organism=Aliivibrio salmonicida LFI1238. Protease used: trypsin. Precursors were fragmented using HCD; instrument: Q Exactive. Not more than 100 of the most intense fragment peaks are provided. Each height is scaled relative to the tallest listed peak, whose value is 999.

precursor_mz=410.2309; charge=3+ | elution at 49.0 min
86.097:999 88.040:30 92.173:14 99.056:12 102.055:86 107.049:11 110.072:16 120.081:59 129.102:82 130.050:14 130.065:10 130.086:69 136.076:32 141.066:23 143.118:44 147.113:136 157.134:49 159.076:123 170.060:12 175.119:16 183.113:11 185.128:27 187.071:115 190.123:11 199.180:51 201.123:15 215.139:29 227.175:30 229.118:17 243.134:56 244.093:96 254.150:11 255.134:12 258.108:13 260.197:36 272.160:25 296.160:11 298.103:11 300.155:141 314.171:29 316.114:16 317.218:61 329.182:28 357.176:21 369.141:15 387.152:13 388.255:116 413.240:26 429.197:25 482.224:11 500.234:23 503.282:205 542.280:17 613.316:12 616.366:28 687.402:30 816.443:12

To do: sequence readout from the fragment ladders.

The precursor ion (m/z 410.2309, charge 3+) has a neutral mass of 1227.671 Da.

y ladder from the C-terminus, baseline water + proton = 19.018:
y1 147.113: +128.095 = K
y2 260.197: +113.084 = L/I
y3 317.218: +57.021 = G
y4 388.255: +71.037 = A
y5 503.282: +115.027 = D
y6 616.366: +113.084 = L/I
y7 687.402: +71.036 = A
y8 816.443: +129.041 = E
From the last y ion to the whole peptide (MH+): 412.24 = a gap that this step does not resolve

b series, N-terminal end first, starting from the mass of a proton (1.007):
b(n) 187.071: +186.064 = tentatively W, or A + D, or E + G, order unknown
b(n) 300.155: +113.084 = L/I
b(n) 413.240: +113.085 = L/I
b(n) 542.280: +129.040 = E
b(n) 613.316: +71.036 = A

Partial sequence: {186.064}LLEALDAGLK. L stands for leucine or isoleucine, which have the same mass.

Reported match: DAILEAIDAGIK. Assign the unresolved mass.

DA accounts for the 186.064 gap (calc. 186.064).
Total: 1227.671 Da calculated, 1227.671 Da from the precursor.

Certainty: high
Fragment ions: 147.113 y1 | 260.197 y2 | 317.218 y3 | 388.255 y4 | 503.282 y5 | 616.366 y6 | 687.402 y7 | 816.443 y8 | 187.071 b2 | 300.155 b3 | 413.240 b4 | 542.280 b5 | 613.316 b6 | 129.102 y1-H2O | 130.086 y1-NH3 | 88.040 a1 | 159.076 a2 | 272.160 a3 | 157.134 internal-AI-CO | 185.128 internal-AI | 199.180 internal-IL-CO | 201.123 internal-ID-CO | 215.139 internal-LE-CO | 227.175 internal-IL | 229.118 internal-ID | 243.134 internal-LE | 244.093 internal-DAG | 296.160 internal-LEA-H2O | 314.171 internal-LEA | 357.176 internal-IDAG | 429.197 internal-EAID | 86.097 Imm-L/I | 102.055 Imm-E